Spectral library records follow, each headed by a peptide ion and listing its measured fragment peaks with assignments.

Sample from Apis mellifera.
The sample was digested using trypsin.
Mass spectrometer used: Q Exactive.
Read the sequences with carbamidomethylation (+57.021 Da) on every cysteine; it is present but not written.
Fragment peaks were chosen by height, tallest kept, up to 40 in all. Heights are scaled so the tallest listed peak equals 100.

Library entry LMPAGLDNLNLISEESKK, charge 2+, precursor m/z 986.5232
129.10 17 y1-18
147.11 6 y1
169.10 5
169.13 22
199.18 5
226.12 15 internal-PAG
227.17 5
272.17 4
287.16 7
311.21 13
319.20 19
340.19 30
358.20 30
433.27 20
454.23 17 internal-PAGLD
482.26 16
487.26 29
505.26 6
551.25 4
629.32 7
707.36 33 y6
708.14 5
731.36 5
733.36 8
820.43 19 y7
855.96 9 y16-17^2
864.46 62 y16^2
873.43 9
922.44 7
933.50 8
968.51 100
1047.56 24 y9
1059.50 7
1160.64 7 y10
1268.66 5
1274.69 7 y11
1389.72 37 y12
1559.83 8 y14
1727.91 17 y16
1919.45 7
Confidence in the match: 99%

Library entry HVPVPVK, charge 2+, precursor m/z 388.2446
110.07 55 imm H
120.08 3
129.10 28 y1-18
130.09 24 y1-17
136.08 4
138.07 6
147.11 37 y1
157.13 3
159.11 7
164.12 28
169.13 33 internal-VP-28
175.12 9
192.11 6
197.13 34 internal-VP
203.13 3
209.14 100 a2
215.14 5
220.11 3
233.13 4
237.13 61 b2
244.17 4
246.18 10 y2
260.20 4
261.12 7
272.17 6
294.18 8 internal-PVP
311.15 4
325.22 4 y3-18
334.19 3 b3
343.23 94 y3
393.25 6 internal-VPVP
411.23 5
433.26 67 b4
442.30 6 y4
520.31 2
539.35 25 y5
543.29 2
638.42 4 y6
759.36 7
790.37 2
Confidence in the match: 99%

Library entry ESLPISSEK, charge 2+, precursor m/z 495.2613
129.10 81 y1-18
130.09 14 y1-17
136.08 6
147.11 18 y1
171.08 7
175.12 21
181.06 7
183.15 31 internal-LP-28
185.16 11
189.09 12 a2
199.07 19 b2-18
199.18 7
199.85 12
199.87 13
200.14 10
211.14 11 internal-LP
215.14 7
217.08 17 b2
244.17 10
258.15 7 y2-18
276.16 7 y2
288.20 14
298.18 8 internal-SLP
330.68 23 y6^2
331.17 7
363.19 13 y3
450.22 63 y4
514.25 8 internal-PISSE
545.30 6
563.30 26 y5
642.34 10 y6-18
660.36 100 y6
674.35 11
675.35 23
775.40 16
776.39 10
787.43 15
788.43 74
989.55 21
1091.60 11
Confidence in the match: 99%